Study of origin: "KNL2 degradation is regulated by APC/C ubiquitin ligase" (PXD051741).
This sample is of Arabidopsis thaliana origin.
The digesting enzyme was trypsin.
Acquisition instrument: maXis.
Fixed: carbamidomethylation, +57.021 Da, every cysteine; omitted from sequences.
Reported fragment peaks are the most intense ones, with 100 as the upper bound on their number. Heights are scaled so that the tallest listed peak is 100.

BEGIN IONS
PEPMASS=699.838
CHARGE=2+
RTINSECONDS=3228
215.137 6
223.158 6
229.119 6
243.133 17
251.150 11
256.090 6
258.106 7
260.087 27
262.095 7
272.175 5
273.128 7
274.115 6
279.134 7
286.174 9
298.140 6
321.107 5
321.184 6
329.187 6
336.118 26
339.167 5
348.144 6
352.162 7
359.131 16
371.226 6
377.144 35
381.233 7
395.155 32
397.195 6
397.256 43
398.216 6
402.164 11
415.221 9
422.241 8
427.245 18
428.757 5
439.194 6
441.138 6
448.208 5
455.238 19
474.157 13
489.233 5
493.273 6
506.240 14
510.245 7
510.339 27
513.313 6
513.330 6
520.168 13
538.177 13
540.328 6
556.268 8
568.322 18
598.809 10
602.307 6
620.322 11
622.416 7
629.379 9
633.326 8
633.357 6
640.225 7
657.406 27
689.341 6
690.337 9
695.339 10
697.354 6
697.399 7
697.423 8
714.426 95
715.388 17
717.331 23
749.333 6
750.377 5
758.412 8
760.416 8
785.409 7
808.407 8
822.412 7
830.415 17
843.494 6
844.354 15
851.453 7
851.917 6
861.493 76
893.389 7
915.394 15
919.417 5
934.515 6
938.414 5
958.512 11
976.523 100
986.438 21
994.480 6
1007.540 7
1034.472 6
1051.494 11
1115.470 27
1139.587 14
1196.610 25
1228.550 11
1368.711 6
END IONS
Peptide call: SDGYDFGFLHIK
Confidence: 0.99
Chemical formula: C66H91N15O19
Calculated mass: 1397.6616 Da
Explained intensity: 42%
Backbone bonds with an ion: 8 of 11
Neutral mass: 1397.661 Da
Residues whose order the peaks leave open: S1-D2, H10-K12
Annotated peaks: 976.523 = y8 | 714.426 = y6 | 861.493 = y7 | 397.256 = y3 | 260.087 = b3 | 657.406 = y5 | 510.339 = y4 | 336.118 = int. DGY | 1196.610 = y10 | 455.238 = int. GFLH | 1139.587 = y9 | 520.168 = b5-18 | 538.177 = b5 | 958.512 = y8-18 | 598.809 = y10^2 | 697.399 = y6-17 | 352.162 = int. FGF | 398.216 = int. FLH